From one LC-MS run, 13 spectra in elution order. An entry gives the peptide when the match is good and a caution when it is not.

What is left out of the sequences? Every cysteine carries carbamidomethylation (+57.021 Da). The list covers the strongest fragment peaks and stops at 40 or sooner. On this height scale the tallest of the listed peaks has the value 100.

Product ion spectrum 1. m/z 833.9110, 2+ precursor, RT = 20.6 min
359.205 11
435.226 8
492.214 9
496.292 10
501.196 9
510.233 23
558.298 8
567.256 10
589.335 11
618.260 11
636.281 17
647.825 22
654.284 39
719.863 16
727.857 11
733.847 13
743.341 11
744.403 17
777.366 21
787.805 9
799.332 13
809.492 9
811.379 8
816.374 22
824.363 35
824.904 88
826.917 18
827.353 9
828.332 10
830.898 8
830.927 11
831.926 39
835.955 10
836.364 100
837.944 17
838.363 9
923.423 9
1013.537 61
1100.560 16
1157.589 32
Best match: ISGN[Deamidated]HGSPTASVAQSPR 98%
Matched intensity: 49%
Peak annotations: y3 = 359.205; b5-H2O = 492.214; b5 = 510.233; y5 = 558.298; b6 = 567.256; b7-H2O = 636.281; y13++ = 647.825; b7 = 654.284; y15++ = 733.847; y7 = 744.403; y16++ = 777.366; precursor-H2O++ = 824.904; b10 = 923.423; y10 = 1013.537; y11 = 1100.560; y12 = 1157.589

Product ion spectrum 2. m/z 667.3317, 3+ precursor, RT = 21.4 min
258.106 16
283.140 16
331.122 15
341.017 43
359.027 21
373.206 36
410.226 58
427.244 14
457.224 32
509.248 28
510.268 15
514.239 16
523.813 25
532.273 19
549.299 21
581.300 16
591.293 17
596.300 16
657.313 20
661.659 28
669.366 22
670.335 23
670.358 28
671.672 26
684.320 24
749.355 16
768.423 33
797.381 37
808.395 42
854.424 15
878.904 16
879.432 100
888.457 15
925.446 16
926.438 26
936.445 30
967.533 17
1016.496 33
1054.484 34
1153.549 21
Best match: KVQEQPHVEQESAFSTR 90%
Matched intensity: 24%
Peak annotations: y4 = 510.268; y5 = 581.300; PHVEQ internal = 591.293; b5-NH3 = 596.300; precursor-NH3+++ = 661.659; y13-H2O++ = 749.355; y7 = 797.381; y8 = 925.446; y16++ = 936.445; y9 = 1054.484; y10 = 1153.549

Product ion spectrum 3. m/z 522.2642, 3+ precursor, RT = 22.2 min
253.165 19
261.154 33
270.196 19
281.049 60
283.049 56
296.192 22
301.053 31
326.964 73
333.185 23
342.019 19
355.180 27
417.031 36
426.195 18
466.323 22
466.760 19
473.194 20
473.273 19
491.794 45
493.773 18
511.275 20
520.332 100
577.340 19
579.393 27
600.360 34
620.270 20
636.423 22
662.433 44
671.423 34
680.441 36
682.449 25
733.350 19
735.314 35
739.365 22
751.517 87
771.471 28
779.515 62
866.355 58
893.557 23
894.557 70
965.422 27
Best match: VLLHHVMGETDGEK 90%
Matched intensity: 14%
Peak annotations: b5 = 600.360; y11++ = 620.270; y13++ = 733.350; y7 = 735.314; y8 = 866.355; y9 = 965.422

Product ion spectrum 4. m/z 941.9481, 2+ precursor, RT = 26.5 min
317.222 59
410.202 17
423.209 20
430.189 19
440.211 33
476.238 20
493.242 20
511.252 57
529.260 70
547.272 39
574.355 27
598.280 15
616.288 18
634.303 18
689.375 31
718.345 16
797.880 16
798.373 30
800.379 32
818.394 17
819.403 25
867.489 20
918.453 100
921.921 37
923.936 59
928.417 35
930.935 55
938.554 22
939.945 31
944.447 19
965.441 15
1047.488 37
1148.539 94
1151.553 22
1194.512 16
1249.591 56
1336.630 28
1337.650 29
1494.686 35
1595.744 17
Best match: STVTSASTTENN[Deamidated]DGTVAVK 85% or STVTSASTTEN[Deamidated]NDGTVAVK 15%
Matched intensity: 55%
Peak annotations under the best match: y3 = 317.222; b5 = 476.238; b6-H2O = 529.260; b6 = 547.272; y6 = 574.355; b7-H2O = 616.288; b7 = 634.303; y7 = 689.375; y16++ = 798.373; b9-H2O = 818.394; y9 = 918.453; b10 = 965.441; y10 = 1047.488; y11 = 1148.539; b12 = 1194.512; y12 = 1249.591; y13 = 1336.630; y15 = 1494.686; y16 = 1595.744

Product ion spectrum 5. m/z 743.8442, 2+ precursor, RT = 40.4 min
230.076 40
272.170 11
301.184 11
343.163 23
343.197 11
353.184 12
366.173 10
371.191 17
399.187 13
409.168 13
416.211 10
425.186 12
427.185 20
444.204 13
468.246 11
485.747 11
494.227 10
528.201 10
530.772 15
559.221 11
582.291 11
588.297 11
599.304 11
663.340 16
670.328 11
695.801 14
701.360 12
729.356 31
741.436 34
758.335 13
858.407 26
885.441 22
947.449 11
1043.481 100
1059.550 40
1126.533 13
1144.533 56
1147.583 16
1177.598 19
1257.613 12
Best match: NN[Deamidated]LTGQEFNSYAK 70% or N[Deamidated]NLTGQEFNSYAK 30%
Peak annotations under the best match: b2 = 230.076; b3 = 343.163; b4-NH3 = 427.185; b4 = 444.204; y4 = 468.246; y5 = 582.291; y6 = 729.356; b7 = 758.335; y7 = 858.407; y9 = 1043.481; y10-H2O = 1126.533; y10 = 1144.533; y11 = 1257.613

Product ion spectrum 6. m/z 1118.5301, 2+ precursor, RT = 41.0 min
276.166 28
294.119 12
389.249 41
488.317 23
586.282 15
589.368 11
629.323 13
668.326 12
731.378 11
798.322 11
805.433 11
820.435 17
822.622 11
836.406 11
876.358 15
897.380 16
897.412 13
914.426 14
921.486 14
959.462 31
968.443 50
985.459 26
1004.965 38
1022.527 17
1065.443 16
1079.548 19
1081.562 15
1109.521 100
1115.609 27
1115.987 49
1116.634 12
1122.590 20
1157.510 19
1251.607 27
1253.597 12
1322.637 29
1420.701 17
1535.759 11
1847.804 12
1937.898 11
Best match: QVAN[Deamidated]ATNDVAGDGTTCATVLTR 90% or QVANATN[Deamidated]DVAGDGTTCATVLTR 5%
Matched intensity: 61%
Peak annotations under the best match: y2 = 276.166; y3 = 389.249; y4 = 488.317; b6 = 586.282; y5 = 589.368; b8-NH3 = 798.322; y7 = 820.435; b9 = 914.426; y8 = 921.486; b10-NH3 = 968.443; b10 = 985.459; y20++ = 1004.965; y9 = 1022.527; y10 = 1079.548; precursor-H2O++ = 1109.521; b12 = 1157.510; y12 = 1251.607; y13 = 1322.637; b19 = 1847.804; y19 = 1937.898

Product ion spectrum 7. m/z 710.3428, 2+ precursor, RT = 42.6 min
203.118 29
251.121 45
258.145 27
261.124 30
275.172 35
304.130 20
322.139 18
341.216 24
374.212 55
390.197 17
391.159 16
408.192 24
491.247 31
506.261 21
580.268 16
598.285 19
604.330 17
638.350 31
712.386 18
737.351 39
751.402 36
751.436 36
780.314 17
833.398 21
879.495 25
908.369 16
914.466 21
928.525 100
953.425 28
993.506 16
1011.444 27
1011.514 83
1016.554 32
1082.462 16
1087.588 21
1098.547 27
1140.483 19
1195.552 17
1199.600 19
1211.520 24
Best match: GYTSPYFITN[Deamidated]QK 98%
Matched intensity: 41%
Peak annotations: y2-NH3 = 258.145; y2 = 275.172; b3-H2O = 304.130; b3 = 322.139; y3 = 390.197; b4-H2O = 391.159; PYF internal = 408.192; y4 = 491.247; y8++ = 506.261; y5 = 604.330; PYFITN[Deamidated] internal = 737.351; y6 = 751.402; y7 = 914.466; y8-H2O = 993.506; y8 = 1011.514; y9 = 1098.547; y10 = 1199.600

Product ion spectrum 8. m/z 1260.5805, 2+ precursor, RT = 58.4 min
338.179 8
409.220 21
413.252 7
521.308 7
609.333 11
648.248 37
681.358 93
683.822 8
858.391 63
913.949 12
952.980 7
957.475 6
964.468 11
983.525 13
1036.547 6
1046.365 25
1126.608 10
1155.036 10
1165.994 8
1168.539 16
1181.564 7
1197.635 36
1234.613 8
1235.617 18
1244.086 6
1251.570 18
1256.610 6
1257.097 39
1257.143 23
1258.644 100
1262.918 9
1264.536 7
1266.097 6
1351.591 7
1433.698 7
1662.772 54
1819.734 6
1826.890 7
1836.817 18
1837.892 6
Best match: [Delta:H(2)C(2)]-ETFDEPIPNVNEGEENASIAYR 35%
Peak annotations: y2 = 338.179; y3 = 409.220; PIPNV internal = 521.308; y5 = 609.333; b5 = 648.248; b7 = 858.391; b10 = 1168.539; precursor-H2O++ = 1251.570; y15 = 1662.772

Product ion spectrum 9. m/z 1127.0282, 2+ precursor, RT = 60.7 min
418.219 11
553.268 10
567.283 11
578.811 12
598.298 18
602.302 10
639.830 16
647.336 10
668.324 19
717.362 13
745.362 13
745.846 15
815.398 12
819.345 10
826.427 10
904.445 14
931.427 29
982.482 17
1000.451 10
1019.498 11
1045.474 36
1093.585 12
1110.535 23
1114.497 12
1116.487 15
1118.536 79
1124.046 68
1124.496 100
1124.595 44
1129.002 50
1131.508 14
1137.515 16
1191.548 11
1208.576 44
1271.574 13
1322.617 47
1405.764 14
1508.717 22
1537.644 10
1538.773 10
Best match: TGYLYFWNPETNVTQYEK 90%
Matched intensity: 32%
Peak annotations: y4 = 567.283; y5 = 668.324; a6 = 717.362; b6 = 745.362; y12-H2O++ = 745.846; b7 = 931.427; y8 = 982.482; b8 = 1045.474; y10-NH3 = 1191.548; y10 = 1208.576; b10 = 1271.574; y11 = 1322.617; y12 = 1508.717

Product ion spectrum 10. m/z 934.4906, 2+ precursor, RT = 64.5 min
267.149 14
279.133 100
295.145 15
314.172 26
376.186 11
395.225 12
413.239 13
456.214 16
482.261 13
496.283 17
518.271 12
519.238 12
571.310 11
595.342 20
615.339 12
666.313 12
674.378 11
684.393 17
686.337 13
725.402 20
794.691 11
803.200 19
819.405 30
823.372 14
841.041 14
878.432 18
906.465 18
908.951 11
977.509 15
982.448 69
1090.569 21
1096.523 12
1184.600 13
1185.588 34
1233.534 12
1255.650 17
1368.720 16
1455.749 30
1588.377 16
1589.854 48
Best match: EALVSLASDSGLHPLVPY 90%
Matched intensity: 42%
Peak annotations: y2 = 279.133; b3 = 314.172; b4-H2O = 395.225; b4 = 413.239; b5-H2O = 482.261; b6-H2O = 595.342; b7 = 684.393; y6 = 725.402; y11 = 1184.600; y12 = 1255.650; y13 = 1368.720; y14 = 1455.749; b16 = 1589.854

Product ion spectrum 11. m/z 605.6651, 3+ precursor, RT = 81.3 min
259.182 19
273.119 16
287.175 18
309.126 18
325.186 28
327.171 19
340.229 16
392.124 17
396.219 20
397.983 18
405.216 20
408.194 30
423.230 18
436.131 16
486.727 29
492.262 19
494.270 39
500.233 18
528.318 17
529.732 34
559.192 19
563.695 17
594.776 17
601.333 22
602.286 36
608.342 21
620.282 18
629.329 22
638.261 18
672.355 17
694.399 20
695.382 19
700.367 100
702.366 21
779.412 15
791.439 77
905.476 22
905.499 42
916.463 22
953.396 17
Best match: [Delta:H(2)C(2)]-LFIDNAPLNPSIATFR 85%
Matched intensity: 42%
Peak annotations: a2 = 259.182; b2 = 287.175; PLN internal = 325.186; y7++ = 396.219; y3 = 423.230; y4 = 494.270; a5 = 601.333; b5 = 629.329; y6 = 694.399; b6 = 700.367; b7-H2O = 779.412; y7 = 791.439; y8 = 905.476

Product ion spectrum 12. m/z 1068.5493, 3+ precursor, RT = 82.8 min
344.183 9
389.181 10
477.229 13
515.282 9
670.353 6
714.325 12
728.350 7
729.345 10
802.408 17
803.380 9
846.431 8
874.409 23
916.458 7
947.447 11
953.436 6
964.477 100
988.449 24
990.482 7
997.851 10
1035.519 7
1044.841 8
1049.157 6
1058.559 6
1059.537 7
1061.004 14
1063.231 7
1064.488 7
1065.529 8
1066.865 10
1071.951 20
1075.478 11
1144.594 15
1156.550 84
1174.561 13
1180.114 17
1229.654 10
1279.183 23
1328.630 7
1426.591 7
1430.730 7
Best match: TLESN[Deamidated]TVVAGGGAVESALSVYLEHLATTLGSR 55%
Peak annotations: b3 = 344.183; b7-H2O = 728.350; b9 = 916.458; y23++ = 1144.594; y24++ = 1180.114; y25++ = 1229.654; y26++ = 1279.183; y29++ = 1430.730

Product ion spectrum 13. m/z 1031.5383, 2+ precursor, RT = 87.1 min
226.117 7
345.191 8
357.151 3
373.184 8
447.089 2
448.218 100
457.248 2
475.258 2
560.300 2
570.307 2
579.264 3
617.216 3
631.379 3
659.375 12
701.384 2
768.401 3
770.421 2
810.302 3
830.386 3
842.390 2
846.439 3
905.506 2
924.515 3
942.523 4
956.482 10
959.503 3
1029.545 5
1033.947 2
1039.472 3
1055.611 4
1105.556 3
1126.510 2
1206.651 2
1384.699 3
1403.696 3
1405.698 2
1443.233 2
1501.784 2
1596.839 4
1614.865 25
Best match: VLDALFPSVLGGTCAIPGAFG 90%
Matched intensity: 66%
Peak annotations: PGA internal = 226.117; PGAF internal = 373.184; y5 = 448.218; a6 = 631.379; b6 = 659.375; b9-H2O = 924.515; b9 = 942.523; b10 = 1055.611; y15 = 1403.696; b16-H2O = 1596.839; b16 = 1614.865

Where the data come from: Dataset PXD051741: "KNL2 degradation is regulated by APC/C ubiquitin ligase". Species: Arabidopsis thaliana. Protease for the digest: trypsin. Note that the instrument was maXis.